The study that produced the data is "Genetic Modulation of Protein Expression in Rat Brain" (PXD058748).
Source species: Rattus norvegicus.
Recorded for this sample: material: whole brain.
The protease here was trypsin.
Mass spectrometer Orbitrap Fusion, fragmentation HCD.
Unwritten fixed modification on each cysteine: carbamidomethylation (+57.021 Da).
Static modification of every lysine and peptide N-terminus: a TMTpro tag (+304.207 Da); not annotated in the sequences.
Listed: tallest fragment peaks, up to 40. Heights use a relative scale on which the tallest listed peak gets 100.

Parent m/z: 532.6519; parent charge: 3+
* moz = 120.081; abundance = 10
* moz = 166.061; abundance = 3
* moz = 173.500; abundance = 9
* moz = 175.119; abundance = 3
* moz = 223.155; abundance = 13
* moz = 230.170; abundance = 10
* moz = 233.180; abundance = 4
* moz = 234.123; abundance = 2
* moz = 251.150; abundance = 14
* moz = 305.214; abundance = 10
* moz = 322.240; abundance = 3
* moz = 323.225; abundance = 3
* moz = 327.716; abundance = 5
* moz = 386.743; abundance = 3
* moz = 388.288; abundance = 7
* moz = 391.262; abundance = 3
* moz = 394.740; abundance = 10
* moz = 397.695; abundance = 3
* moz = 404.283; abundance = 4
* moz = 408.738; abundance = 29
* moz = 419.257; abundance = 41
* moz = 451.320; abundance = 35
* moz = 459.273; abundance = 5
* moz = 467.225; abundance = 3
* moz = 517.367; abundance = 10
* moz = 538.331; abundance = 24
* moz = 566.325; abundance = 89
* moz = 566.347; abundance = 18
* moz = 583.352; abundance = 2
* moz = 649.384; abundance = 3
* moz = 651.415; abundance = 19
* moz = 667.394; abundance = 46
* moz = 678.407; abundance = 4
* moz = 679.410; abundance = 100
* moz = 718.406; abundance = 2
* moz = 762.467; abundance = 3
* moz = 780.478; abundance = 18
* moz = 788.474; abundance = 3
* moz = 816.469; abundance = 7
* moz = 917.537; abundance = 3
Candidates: {"NFLHLTDK": "99%"}
PTMs: only the fixed ones
Chemical formula: C61[13C]14H120N14[15N]4O19
Monoisotopic mass: 1594.9328 Da
Error: +0.7 ppm
Matched intensity: 85%
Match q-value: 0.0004
Observed mass: 1594.934 Da
Residues whose order the peaks leave open: none
Annotated peaks: b3 (679.41), b2 (566.33), y3 (667.39), b1 (419.26), y1 (451.32), b4^2 (408.74), a2 (538.33), a3 (651.42), y4 (780.48), y2 (566.35), internal LH (251.15), internal LH-28 (223.16), tag ion (305.21), immonium F (120.08), b4 (816.47), y5^2 (459.27), y4-18 (762.47), a4 (788.47), y3-18 (649.38), internal HLTD (467.23), y5 (917.54), a1 (391.26)